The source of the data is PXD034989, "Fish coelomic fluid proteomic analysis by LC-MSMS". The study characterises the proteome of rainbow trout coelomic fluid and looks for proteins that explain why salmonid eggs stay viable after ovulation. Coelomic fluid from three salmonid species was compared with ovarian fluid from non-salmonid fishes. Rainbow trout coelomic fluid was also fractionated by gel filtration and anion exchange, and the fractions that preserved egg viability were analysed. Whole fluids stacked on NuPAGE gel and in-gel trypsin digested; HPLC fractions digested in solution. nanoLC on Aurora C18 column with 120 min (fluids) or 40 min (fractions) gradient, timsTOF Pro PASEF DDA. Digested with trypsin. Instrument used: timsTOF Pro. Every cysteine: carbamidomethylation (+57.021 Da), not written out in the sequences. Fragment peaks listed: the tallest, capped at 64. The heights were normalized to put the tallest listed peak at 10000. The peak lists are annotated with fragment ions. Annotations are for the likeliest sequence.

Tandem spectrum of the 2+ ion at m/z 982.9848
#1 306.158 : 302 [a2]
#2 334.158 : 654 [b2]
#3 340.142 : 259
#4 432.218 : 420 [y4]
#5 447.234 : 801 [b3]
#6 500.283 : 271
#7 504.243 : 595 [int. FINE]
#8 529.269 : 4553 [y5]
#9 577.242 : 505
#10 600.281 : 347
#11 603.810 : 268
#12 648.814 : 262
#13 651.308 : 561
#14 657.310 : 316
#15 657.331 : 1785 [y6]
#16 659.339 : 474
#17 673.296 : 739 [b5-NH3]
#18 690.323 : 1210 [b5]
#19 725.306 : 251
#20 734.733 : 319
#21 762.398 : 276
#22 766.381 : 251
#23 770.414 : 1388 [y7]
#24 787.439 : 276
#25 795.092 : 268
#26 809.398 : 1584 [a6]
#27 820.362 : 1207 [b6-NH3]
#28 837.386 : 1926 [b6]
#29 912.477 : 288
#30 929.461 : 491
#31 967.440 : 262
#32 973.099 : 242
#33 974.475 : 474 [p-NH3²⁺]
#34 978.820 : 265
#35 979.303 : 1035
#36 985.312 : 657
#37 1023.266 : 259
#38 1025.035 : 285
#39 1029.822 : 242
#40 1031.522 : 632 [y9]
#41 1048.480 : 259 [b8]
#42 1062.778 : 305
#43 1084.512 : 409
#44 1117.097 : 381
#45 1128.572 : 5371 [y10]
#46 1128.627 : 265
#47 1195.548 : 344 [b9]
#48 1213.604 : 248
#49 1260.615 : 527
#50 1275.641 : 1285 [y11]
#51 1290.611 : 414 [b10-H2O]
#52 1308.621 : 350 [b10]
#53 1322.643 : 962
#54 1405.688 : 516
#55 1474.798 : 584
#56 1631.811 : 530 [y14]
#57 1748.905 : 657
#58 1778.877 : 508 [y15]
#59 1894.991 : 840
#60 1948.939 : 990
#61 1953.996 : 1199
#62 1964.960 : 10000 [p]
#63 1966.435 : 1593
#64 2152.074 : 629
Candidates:
1. WFINEFPNFIQPEAGR, probability 0.99
Mods: none | Theoretical neutral mass: 1963.9581 Da | Share of listed intensity explained: 66% | Bond coverage: 11 of 15 | Neutral mass: 1963.955 Da | Order not fixed by the main ion series: N4-E5, E13-R16